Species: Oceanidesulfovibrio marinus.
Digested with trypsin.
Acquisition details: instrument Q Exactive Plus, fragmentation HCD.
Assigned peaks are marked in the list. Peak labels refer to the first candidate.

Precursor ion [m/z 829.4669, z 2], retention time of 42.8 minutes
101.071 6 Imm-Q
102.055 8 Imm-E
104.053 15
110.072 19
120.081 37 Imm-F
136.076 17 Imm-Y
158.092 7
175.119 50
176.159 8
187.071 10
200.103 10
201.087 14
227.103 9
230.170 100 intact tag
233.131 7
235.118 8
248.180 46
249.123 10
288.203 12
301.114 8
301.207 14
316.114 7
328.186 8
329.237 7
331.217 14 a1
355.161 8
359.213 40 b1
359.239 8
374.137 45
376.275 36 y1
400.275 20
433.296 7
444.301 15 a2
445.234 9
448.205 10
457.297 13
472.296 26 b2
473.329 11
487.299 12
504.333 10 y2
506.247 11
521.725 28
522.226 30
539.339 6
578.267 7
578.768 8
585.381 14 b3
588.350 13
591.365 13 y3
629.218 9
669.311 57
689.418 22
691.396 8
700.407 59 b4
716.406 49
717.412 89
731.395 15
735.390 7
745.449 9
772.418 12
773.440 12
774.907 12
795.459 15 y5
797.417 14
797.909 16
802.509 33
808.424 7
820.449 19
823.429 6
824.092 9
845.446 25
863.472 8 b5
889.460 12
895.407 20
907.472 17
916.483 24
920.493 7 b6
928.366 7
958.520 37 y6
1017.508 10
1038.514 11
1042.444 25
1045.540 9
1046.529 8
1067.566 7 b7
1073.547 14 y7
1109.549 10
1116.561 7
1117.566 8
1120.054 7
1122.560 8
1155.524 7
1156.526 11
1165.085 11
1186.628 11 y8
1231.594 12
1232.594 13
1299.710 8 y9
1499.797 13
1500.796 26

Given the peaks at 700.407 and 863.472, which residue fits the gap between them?
The gap amounts to 163.065; the matching residue is tyrosine (Y) at residue mass 163.063.

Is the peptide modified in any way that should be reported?
Yep: a TMT 6/10/11-plex tag on the N-terminus and a TMT 6/10/11-plex tag on K10.

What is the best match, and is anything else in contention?
[TMT6plex]-ELLDYGFSQK[TMT6plex]
Confidence: 99%
Likely co-fragmented peptide: [TMT6plex]-EM[Oxidation]YPEM[Oxidation]IVDAEAEGATQALR [z=3] - 175.119 = y1; 288.203 = y2; 359.239 = y3; 487.299 = y4; 506.247 = b2; 588.350 = y5; 669.311 = b3; 716.406 = y7; 845.446 = y8; 895.407 = b5; 916.483 = y9; 1042.444 = b6; 1116.561 = y11; 1155.524 = b7; 1231.594 = y12